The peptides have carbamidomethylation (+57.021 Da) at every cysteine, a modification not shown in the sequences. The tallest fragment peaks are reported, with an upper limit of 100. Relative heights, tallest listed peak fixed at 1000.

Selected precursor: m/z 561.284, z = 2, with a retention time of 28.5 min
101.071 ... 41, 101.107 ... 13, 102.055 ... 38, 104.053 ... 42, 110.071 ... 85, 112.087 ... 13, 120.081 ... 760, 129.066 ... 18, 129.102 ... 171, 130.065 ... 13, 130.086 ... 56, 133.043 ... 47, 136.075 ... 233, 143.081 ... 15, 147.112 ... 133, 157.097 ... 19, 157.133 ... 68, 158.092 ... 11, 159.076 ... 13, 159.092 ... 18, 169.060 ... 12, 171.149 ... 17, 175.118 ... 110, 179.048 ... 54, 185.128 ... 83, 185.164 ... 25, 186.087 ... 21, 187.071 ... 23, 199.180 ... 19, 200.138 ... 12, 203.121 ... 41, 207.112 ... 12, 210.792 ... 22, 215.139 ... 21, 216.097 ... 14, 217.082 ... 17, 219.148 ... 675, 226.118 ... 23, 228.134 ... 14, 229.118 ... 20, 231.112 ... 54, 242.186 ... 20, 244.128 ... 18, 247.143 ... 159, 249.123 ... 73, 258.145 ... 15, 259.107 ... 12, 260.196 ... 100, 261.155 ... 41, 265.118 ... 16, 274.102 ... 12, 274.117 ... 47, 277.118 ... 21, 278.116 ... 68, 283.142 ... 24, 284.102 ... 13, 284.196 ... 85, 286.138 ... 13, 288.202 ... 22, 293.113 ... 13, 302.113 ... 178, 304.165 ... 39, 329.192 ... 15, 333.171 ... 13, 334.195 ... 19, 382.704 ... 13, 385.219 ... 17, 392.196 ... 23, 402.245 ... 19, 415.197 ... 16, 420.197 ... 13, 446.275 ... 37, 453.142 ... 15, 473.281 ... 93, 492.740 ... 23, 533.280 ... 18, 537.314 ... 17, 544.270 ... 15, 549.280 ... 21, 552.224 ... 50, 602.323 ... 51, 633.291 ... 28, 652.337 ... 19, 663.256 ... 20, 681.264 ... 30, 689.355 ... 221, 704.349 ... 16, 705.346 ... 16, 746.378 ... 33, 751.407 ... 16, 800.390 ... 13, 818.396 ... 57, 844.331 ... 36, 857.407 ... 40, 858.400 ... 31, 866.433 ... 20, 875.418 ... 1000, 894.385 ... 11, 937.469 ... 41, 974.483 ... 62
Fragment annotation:
| m/z | ion |
|---|---|
| 175.118 | y1 +R |
| 288.202 | y2 +I |
| 402.245 | y3 +N |
| 473.281 | y4 +A |
| 602.323 | y5 +E |
| 689.355 | y6 +S |
| 818.396 | y7 +E |
| 875.418 | y8 +G |
| 974.483 | y9 +V |
| 247.143 | b2 +FV |
| 304.165 | b3 +G |
| 158.092 | y1-NH3 |
| 385.219 | y3-NH3 |
| 800.390 | y7-H2O |
| 857.407 | y8-H2O |
| 858.400 | y8-NH3 |
| 415.197 | b4-H2O |
| 219.148 | a2 |
| 129.102 | int VG-CO |
| 157.097 | int VG |
| 159.076 | int GE-CO |
| 169.060 | int GE-H2O |
| 186.087 | int AN |
| 187.071 | int GE |
| 200.138 | int NI-CO |
| 217.082 | int ES |
| 228.134 | int NI |
| 274.102 | int GES |
| 286.138 | int VGE |
| 102.055 | imm E |
| 112.087 | imm R-NH3 |
| 120.081 | imm F |
Leading candidate: FVGESEANIR (secure)
Mods: none
Formula: C48H76N14O17
Matched intensity: 60%
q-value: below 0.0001
Residues the ladder does not order: none

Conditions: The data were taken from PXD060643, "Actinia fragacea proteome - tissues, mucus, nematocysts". The sample analysed here came from Actinia fragacea. Experimental condition: material: nematocysts; extract: SDT buffer protein extract, trypsin digest. Digestion of the proteins employed trypsin. The spectra were recorded on Q Exactive HF.